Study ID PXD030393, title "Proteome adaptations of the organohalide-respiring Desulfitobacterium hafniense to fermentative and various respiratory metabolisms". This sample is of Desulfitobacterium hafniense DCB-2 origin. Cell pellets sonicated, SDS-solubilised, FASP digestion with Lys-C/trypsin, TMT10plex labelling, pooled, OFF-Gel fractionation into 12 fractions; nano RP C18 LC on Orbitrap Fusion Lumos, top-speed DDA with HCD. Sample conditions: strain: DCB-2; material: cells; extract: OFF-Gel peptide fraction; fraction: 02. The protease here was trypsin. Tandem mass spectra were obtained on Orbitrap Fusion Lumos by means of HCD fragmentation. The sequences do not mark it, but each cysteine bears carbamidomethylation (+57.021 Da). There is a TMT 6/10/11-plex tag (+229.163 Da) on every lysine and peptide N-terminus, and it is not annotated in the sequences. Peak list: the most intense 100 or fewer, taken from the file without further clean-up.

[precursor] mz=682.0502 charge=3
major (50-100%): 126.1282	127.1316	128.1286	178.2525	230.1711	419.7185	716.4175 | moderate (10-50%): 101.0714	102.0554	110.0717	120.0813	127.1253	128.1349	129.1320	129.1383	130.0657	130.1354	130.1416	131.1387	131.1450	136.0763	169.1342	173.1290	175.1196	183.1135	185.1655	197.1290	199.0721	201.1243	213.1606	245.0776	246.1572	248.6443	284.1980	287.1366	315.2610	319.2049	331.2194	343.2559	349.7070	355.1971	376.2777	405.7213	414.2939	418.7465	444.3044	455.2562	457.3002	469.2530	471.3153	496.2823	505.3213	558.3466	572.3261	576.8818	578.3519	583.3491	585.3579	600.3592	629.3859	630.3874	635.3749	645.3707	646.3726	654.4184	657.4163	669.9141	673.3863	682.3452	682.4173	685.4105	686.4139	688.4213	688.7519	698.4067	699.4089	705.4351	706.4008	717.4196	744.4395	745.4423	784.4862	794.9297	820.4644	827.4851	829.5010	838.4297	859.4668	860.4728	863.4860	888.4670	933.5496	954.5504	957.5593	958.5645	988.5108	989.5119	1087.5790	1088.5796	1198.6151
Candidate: TLNASIQVEDVSQALAR, 0.99
Formula: C84[13C]4H151N24[15N]O30
Error: +6.1 ppm
Explained intensity: 49%
Backbone bonds with an ion: 13 of 16
Organism: Desulfitobacterium hafniense
Specificity: one end was not made by the enzyme
Fragment ions:
175.1196 → y1
246.1572 → y2
645.3707 → y6
744.4395 → y7
859.4668 → y8
988.5108 → y9
1087.5790 → y10
331.2194 → b1
444.3044 → b2
558.3466 → b3
629.3859 → b4
716.4175 → b5
829.5010 → b6
957.5593 → b7
1198.6151 → y11-NH3
698.4067 → b5-H2O
688.4213 → a5
287.1366 → internal SQA
101.0714 → immonium Q
102.0554 → immonium E
230.1711 → cleaved tag
126.1282 → reporter ion
127.1253 → reporter ion
127.1316 → reporter ion
128.1286 → reporter ion
128.1349 → reporter ion
129.1320 → reporter ion
129.1383 → reporter ion
130.1354 → reporter ion
130.1416 → reporter ion
131.1387 → reporter ion
131.1450 → reporter ion
630.3874 → b4+i
646.3726 → y6+i
699.4089 → b5-H2O+i
717.4196 → b5+i
745.4423 → y7+i
860.4728 → y8+i
958.5645 → b7+i
989.5119 → y9+i
1088.5796 → y10+i